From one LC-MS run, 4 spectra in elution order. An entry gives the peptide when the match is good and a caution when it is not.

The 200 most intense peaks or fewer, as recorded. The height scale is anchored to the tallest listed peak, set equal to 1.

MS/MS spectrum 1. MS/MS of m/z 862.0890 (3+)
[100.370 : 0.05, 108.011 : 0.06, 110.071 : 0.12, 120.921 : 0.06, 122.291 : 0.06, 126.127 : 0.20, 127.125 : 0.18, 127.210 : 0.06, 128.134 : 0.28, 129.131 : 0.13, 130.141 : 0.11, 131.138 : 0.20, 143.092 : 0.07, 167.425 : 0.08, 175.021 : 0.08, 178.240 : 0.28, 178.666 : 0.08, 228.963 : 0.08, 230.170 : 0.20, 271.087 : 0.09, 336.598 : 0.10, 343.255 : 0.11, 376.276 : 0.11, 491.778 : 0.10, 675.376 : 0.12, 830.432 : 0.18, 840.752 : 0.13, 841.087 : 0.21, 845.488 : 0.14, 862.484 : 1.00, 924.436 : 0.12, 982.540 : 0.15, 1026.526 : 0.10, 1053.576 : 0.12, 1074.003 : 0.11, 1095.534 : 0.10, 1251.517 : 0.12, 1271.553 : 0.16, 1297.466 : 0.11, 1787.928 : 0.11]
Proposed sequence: [+229.1629]-TVYGGGC[+57.0215]SEMLM[+15.9949]AHAVTQLASR 70%; [+229.1629]-TVYGGGC[+57.0215]SEM[+15.9949]LMAHAVTQLASR 20%
The fragments leave the site open.
Ions assigned for the leading candidate:
| m/z | ion |
|---|---|
| 110.071 | immonium H |
| 126.127 | tag reporter |
| 127.125 | tag reporter |
| 128.134 | tag reporter |
| 129.131 | tag reporter |
| 130.141 | tag reporter |
| 131.138 | tag reporter |
| 230.170 | cleaved tag |
| 491.778 | y9(2+) |
| 675.376 | y6 |
| 840.752 | precursor-CH4SO(3+) |
| 841.087 | precursor-CH4SO(3+) 13C |
| 845.488 | y8 |
| 924.436 | b7 |
| 982.540 | y9 |
| 1053.576 | y10 |
| 1271.553 | b10 |

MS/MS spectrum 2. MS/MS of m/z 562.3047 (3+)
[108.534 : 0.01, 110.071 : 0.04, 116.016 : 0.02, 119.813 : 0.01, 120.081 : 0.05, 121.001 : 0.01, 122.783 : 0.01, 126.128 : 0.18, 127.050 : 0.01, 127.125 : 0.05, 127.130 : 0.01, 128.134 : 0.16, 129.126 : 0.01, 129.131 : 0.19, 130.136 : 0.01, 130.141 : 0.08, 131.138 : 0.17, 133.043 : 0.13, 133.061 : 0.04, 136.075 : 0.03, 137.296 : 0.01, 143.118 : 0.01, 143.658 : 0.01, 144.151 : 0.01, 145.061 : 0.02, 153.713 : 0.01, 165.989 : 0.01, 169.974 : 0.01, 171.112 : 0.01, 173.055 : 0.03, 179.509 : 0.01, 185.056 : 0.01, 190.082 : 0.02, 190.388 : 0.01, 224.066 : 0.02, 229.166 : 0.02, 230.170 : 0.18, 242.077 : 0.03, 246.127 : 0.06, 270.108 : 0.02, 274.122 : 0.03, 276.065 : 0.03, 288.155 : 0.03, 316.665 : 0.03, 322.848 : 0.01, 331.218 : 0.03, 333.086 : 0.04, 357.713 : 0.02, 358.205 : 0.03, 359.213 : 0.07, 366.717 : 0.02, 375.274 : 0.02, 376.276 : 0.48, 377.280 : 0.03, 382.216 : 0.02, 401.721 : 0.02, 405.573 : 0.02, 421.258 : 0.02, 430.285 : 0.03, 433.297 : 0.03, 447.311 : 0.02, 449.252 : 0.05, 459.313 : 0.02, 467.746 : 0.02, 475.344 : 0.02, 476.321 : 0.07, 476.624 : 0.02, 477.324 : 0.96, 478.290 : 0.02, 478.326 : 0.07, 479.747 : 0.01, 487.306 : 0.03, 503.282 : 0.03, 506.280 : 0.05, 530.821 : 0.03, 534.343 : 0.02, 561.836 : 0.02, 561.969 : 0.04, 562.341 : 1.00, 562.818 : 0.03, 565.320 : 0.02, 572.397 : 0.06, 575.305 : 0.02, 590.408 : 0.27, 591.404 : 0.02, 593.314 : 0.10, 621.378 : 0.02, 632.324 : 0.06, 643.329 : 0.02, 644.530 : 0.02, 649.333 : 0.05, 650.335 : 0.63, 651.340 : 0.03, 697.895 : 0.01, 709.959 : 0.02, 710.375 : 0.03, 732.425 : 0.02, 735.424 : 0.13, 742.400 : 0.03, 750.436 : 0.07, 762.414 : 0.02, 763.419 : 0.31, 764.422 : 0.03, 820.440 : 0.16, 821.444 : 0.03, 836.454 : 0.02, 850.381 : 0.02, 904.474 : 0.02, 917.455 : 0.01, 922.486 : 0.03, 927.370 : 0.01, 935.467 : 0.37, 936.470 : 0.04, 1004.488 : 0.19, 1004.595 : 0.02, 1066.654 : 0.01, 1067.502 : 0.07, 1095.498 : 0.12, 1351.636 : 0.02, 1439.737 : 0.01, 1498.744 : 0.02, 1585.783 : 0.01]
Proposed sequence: [+229.1629]-EFSGLGDC[+57.0215]LTK[+229.1629] 99%
Bonds covered: 10 of 10
Ions assigned:
| m/z | ion |
|---|---|
| 120.081 | immonium F |
| 126.128 | tag reporter |
| 127.050 | internal SG-H2O |
| 127.125 | tag reporter |
| 127.130 | tag reporter |
| 128.134 | tag reporter |
| 129.126 | tag reporter |
| 129.131 | tag reporter |
| 130.136 | tag reporter |
| 130.141 | tag reporter |
| 131.138 | tag reporter |
| 133.043 | immonium C(cam) |
| 143.118 | internal GL-CO |
| 145.061 | internal SG |
| 171.112 | internal GL |
| 173.055 | internal GD |
| 230.170 | cleaved tag |
| 246.127 | internal C[+57.0215]L-CO |
| 274.122 | internal C[+57.0215]L |
| 276.065 | internal DC[+57.0215] |
| 331.218 | a1 |
| 333.086 | internal GDC[+57.0215] |
| 359.213 | b1 |
| 366.717 | y4-H2O(2+) |
| 376.276 | y1 |
| 377.280 | y1 13C |
| 459.313 | y2-H2O |
| 477.324 | y2 |
| 478.290 | a2 |
| 478.326 | y2 13C |
| 506.280 | b2 |
| 565.320 | a3 |
| 572.397 | y3-H2O |
| 575.305 | b3-H2O |
| 590.408 | y3 |
| 593.314 | b3 |
| 632.324 | b4-H2O |
| 650.335 | b4 |
| 651.340 | b4 13C |
| 732.425 | y4-H2O |
| 735.424 | a5 |
| 750.436 | y4 |
| 763.419 | b5 |
| 764.422 | b5 13C |
| 820.440 | b6 |
| 821.444 | b6 13C |
| 904.474 | y6-H2O |
| 917.455 | b7-H2O |
| 922.486 | y6 |
| 935.467 | b7 |
| 936.470 | b7 13C |
| 1067.502 | a8 |
| 1095.498 | b8 |

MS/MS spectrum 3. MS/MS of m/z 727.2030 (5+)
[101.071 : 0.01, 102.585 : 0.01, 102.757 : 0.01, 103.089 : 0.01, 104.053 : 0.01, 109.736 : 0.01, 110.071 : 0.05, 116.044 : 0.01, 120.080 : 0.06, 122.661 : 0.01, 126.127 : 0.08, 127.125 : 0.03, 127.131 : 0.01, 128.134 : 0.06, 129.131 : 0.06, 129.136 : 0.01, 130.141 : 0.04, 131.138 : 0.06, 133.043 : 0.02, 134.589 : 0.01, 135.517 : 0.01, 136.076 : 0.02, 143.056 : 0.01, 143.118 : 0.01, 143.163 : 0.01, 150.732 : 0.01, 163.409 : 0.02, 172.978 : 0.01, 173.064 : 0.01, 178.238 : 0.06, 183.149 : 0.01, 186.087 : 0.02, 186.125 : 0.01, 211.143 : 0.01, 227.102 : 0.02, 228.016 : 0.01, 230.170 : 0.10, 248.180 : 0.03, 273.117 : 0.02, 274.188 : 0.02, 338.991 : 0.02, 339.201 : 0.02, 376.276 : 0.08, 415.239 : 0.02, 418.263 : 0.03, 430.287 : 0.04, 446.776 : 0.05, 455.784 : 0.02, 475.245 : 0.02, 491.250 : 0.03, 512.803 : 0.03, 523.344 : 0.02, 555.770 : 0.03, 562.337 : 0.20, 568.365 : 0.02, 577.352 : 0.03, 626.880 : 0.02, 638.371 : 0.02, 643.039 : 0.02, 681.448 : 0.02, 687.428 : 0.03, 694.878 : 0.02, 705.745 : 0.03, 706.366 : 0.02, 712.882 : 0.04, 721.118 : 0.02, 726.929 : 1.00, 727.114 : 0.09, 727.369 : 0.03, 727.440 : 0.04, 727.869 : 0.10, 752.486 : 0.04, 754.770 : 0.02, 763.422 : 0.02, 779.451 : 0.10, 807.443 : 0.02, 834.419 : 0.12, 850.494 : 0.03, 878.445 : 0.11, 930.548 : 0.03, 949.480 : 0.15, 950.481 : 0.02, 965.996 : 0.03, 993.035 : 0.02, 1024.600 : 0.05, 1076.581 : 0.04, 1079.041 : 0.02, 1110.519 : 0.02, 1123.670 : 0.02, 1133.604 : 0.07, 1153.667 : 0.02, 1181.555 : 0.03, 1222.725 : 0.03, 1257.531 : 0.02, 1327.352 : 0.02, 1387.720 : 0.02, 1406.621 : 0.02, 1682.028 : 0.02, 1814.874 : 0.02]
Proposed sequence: [+229.1629]-SIFGEDALANVSIEK[+229.1629]PIQQGPEAPVTGHIR 90%
Bonds covered: 9 of 29
Ions assigned:
| m/z | ion |
|---|---|
| 101.071 | immonium Q |
| 110.071 | immonium H |
| 120.080 | immonium F |
| 126.127 | tag reporter |
| 127.125 | tag reporter |
| 127.131 | tag reporter |
| 128.134 | tag reporter |
| 129.131 | tag reporter |
| 129.136 | tag reporter |
| 130.141 | tag reporter |
| 131.138 | tag reporter |
| 230.170 | cleaved tag |
| 339.201 | internal PIQ |
| 430.287 | b2 |
| 577.352 | b3 |
| 687.428 | internal SIEK[+229.1629] |
| 763.422 | b5 |
| 779.451 | y7 |
| 850.494 | y8 |
| 878.445 | b6 |
| 949.480 | b7 |
| 950.481 | b7 13C |
| 1076.581 | y10 |
| 1133.604 | b9 |

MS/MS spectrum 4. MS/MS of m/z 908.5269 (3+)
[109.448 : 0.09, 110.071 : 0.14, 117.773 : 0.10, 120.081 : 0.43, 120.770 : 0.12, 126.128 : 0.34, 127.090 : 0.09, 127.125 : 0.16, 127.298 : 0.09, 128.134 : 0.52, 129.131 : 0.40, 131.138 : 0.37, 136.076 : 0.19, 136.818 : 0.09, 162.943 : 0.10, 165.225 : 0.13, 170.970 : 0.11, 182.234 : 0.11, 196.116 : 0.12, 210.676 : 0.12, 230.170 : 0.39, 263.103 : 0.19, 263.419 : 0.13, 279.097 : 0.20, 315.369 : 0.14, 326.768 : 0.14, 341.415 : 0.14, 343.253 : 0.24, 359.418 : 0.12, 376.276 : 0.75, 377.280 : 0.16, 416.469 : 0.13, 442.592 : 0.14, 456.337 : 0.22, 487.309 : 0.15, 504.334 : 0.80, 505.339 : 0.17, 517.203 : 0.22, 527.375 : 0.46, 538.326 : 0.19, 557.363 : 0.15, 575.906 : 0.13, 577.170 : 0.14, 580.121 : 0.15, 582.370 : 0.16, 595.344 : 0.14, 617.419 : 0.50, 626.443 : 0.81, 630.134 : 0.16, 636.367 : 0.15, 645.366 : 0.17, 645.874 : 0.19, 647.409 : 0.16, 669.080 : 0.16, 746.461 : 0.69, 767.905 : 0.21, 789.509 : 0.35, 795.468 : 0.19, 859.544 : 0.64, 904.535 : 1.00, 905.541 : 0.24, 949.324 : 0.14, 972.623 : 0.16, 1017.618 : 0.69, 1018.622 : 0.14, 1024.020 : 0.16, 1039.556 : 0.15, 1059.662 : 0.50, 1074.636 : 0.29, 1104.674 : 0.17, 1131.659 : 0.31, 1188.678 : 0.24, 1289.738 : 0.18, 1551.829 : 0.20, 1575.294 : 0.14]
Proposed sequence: [+229.1629]-IIAVYDLGGGTFDISILEIQK[+229.1629] 99%
Bonds covered: 19 of 20
Ions assigned:
| m/z | ion |
|---|---|
| 120.081 | immonium F |
| 126.128 | tag reporter |
| 127.125 | tag reporter |
| 128.134 | tag reporter |
| 129.131 | tag reporter |
| 131.138 | tag reporter |
| 136.076 | immonium Y |
| 230.170 | cleaved tag |
| 263.103 | internal FD |
| 279.097 | internal YD |
| 343.253 | b1 |
| 376.276 | y1 |
| 377.280 | y1 13C |
| 456.337 | b2 |
| 487.309 | y2-NH3 |
| 504.334 | y2 |
| 505.339 | y2 13C |
| 527.375 | b3 |
| 617.419 | y3 |
| 626.443 | b4 |
| 746.461 | y4 |
| 789.509 | b5 |
| 859.544 | y5 |
| 904.535 | b6 |
| 905.541 | b6 13C |
| 972.623 | y6 |
| 1017.618 | b7 |
| 1018.622 | b7 13C |
| 1059.662 | y7 |
| 1074.636 | b8 |
| 1131.659 | b9 |
| 1188.678 | b10 |
| 1289.738 | b11 |
| 1551.829 | b13 |

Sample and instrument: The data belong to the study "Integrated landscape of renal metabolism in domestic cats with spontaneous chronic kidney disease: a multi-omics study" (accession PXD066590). The specimen is from Felis catus. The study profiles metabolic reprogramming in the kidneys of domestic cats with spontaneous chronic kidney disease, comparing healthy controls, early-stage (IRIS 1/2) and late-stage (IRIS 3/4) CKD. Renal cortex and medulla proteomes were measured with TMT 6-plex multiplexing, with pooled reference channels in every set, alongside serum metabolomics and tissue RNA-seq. Sample details: material: kidney medulla. Cleavage enzyme: trypsin. Which instrument? Orbitrap Fusion Lumos.